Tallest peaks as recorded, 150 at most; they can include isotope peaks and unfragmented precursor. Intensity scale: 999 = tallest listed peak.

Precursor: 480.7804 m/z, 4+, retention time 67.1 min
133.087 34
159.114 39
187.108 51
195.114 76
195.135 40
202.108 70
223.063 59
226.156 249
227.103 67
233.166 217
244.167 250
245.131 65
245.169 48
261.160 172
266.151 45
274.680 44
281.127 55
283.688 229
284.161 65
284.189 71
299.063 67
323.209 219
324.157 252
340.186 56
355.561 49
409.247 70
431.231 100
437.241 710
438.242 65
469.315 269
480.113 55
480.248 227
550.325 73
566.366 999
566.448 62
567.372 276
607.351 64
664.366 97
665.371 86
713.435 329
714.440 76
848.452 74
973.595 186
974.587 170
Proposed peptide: PPELLGGPSVFIFPPKPK
Estimated probability: 99%
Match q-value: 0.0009
Neutral mass: 1919.092 Da
Termini: one end was not made by the enzyme
Order not shown by the fragments: P8-S9, F11-I12, P15-K16, P17-K18
Peak annotations:
244.167 y2
469.315 y4
566.366 y5
283.688 y5^2
713.435 y6
973.595 y8
195.114 b2
324.157 b3
437.241 b4
550.325 b5
607.351 b6
664.366 b7
848.452 b9
226.156 y2-H2O
409.247 a4
159.114 int SV-CO
187.108 int SV
227.103 int PE
233.166 int FI-CO
245.131 int FP
261.160 int FI
266.151 int PSV-H2O
284.161 int PSV
323.209 int PPK
340.186 int PEL
431.231 int PSVF
245.169 y2+i
284.189 y5^2+i
438.242 b4+i
567.372 y5+i
665.371 b7+i
714.440 y6+i

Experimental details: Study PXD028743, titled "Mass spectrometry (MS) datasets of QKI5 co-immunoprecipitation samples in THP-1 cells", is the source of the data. The biological material was derived from Homo sapiens. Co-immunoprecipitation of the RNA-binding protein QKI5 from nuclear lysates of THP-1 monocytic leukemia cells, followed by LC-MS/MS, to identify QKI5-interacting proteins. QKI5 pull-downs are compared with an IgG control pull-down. Experimental condition: strain: THP-1; material: nuclear lysate; treatment: anti-QKI5 immunoprecipitation. The sample was digested using trypsin. Instrument: Q Exactive; fragmentation: HCD.